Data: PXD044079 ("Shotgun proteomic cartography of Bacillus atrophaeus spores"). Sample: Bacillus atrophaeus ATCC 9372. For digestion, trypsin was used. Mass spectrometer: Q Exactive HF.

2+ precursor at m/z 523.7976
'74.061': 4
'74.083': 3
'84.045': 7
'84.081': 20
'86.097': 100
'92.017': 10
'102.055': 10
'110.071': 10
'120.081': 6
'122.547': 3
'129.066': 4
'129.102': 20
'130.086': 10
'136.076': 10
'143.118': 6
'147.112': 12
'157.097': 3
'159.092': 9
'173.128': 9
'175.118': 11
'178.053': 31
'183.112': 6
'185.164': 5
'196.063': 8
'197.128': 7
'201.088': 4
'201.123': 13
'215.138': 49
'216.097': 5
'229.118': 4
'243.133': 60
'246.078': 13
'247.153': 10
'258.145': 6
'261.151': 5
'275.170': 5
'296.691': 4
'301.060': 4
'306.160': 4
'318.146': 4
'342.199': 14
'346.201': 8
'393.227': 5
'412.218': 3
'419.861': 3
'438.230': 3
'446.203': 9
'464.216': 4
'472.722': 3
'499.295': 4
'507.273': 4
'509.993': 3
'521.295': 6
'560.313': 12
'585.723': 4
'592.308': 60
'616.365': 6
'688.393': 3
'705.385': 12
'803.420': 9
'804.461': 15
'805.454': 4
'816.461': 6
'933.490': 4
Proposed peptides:
#1 LEVLPGYQK - 99%
Elemental formula: C49H79N11O14; Precursor error: -0.1 ppm; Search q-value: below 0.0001; Observed mass: 1045.581 Da; Order not shown by the fragments: P5-G6
Matched peaks:
* 86.097 = immonium L/I
* 592.308 = y5
* 243.133 = b2
* 215.138 = a2
* 129.102 = y1-H2O
* 84.081 = immonium K-NH3
* 804.461 = y7
* 342.199 = b3
* 201.123 = int EV-CO
* 147.112 = y1
* 705.385 = y6
* 102.055 = immonium E
* 130.086 = y1-NH3
* 136.076 = immonium Y
* 446.203 = int PGYQ
* 84.045 = immonium E-H2O
* 258.145 = y2-NH3
* 275.170 = y2
* 318.146 = int PGY
* 933.490 = y8
* 229.118 = int EV
* 438.230 = y3